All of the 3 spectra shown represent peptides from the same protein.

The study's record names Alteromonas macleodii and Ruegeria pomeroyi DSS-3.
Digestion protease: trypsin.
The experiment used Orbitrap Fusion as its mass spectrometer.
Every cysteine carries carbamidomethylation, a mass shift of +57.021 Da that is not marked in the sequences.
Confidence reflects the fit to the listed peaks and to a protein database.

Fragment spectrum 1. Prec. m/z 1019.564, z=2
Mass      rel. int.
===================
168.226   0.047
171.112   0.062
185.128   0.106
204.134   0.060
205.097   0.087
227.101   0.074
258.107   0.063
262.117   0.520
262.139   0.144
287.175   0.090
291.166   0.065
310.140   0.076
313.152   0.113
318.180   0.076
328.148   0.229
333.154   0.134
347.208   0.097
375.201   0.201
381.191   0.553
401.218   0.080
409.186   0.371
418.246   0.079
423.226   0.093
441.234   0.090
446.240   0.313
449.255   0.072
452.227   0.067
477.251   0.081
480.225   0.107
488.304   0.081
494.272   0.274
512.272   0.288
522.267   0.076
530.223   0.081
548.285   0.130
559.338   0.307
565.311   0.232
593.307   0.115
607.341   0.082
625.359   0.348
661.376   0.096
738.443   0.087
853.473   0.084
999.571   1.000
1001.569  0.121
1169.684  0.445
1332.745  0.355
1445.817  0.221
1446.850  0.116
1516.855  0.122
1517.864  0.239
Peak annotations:
- 262.139: y(2)+ +DK
- 488.304: y(4)+ +LI
- 559.338: y(5)+ +A
- 999.571: y(9)+
- 1169.684: y(11)+ +GI
- 1332.745: y(12)+ +Y
- 1445.817: y(13)+ +L
- 1516.855: y(14)+ +A
- 205.097: b(2)+ +FG
- 262.117: b(3)+ +G
- 409.186: b(4)+ +F
- 522.267: b(5)+ +I
- 593.307: b(6)+ +A
- 381.191: a(4)+
- 494.272: a(5)+
- 565.311: a(6)+
- 171.112: int(GI)
- 185.128: int(IA)
- 227.101: int(PE)
- 310.140: int(PET-H2O)
- 318.180: int(GFI)
- 328.148: int(PET)
- 375.201: int(GGFI)
- 441.234: int(IPET)
- 512.272: int(PETIA)
Candidate peptides:
* FGGFIALYGIPETIALIDK [99%]

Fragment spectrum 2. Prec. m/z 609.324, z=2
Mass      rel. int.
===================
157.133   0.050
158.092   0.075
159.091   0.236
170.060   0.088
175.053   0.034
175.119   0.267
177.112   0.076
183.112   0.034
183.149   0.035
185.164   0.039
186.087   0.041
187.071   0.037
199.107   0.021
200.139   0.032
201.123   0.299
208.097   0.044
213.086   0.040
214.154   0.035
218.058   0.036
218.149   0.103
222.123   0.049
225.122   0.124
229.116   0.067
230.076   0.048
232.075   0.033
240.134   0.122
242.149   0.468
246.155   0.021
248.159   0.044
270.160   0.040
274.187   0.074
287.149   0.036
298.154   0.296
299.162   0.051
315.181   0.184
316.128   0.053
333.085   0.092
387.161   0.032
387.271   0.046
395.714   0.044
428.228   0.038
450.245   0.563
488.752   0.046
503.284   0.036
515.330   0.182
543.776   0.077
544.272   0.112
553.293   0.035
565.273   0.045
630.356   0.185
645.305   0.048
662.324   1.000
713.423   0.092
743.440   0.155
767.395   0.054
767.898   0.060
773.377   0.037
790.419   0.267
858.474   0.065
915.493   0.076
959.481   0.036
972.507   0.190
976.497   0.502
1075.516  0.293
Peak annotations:
- 175.119: y(1)+ +R
- 246.155: y(2)+ +A
- 450.245: y(4)+ +FG
- 565.273: y(5)+ +D
- 662.324: y(6)+ +P
- 790.419: y(7)+ +K
- 395.714: y(7)++
- 976.497: y(8)+ +W
- 488.752: y(8)++
- 242.149: b(2)+ +LQ
- 428.228: b(3)+ +W
- 158.092: y(1)-NH3+
- 543.776: y(9)-H2O++
- 544.272: y(9)-NH3++
- 225.122: b(2)-NH3+
- 214.154: a(2)+
- 213.086: int(PD)
- 315.181: int(WK)
- 159.091: Imm-W
Candidate peptides:
* LQWKPDFGAR [99%]

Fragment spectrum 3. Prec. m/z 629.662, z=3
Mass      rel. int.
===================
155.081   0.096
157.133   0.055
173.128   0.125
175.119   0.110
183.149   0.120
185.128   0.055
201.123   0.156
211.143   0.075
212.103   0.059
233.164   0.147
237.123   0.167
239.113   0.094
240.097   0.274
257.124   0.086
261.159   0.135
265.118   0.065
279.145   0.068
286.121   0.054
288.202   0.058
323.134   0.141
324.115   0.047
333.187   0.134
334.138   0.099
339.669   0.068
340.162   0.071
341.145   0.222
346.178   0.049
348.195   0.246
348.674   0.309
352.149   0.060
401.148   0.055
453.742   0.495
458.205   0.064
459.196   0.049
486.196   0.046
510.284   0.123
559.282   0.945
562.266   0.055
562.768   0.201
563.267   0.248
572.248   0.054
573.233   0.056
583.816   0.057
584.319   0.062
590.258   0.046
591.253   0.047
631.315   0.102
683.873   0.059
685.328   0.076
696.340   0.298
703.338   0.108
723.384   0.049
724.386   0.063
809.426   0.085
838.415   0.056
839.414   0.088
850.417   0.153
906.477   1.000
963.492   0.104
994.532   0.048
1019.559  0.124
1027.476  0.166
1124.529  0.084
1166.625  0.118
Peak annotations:
- 175.119: y(1)+ +R
- 333.187: y(3)+ +TG
- 559.282: y(5)+ +PE
- 696.340: y(6)+ +H
- 348.674: y(6)++
- 809.426: y(7)+ +I
- 906.477: y(8)+ +P
- 453.742: y(8)++
- 1019.559: y(9)+ +L
- 510.284: y(9)++
- 1166.625: y(10)+ +F
- 583.816: y(10)++
- 683.873: y(12)++ +SI
- 257.124: b(2)+ +QQ
- 339.669: y(6)-H2O++
- 239.113: b(2)-H2O+
- 240.097: b(2)-NH3+
- 340.162: b(3)-H2O+
- 341.145: b(3)-NH3+
- 590.258: b(5)-H2O+
- 703.338: b(6)-H2O+
- 963.492: b(8)-H2O+
- 173.128: int(SI-CO)
- 183.149: int(LP-CO)
- 201.123: int(SI)
- 211.143: int(LP)
- 233.164: int(IF-CO)
- 237.123: int(TY-CO)
- 261.159: int(IF)
- 265.118: int(TY)
- 334.138: int(TYS-H2O)
- 352.149: int(TYS)
- 584.319: y(10)++ 13C
Candidate peptides:
* QQTYSIFLPIHPETGR [99%]

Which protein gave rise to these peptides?
Lysine--tRNA ligase (lysS, Q5LW87, Ruegeria pomeroyi).

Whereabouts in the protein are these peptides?
QQTYSIFLPIHPETGR (204-219), LQWKPDFGAR (256-265), FGGFIALYGIPETIALIDK (523-541).

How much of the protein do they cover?
They account for 45 of the protein's 548 residues (8%).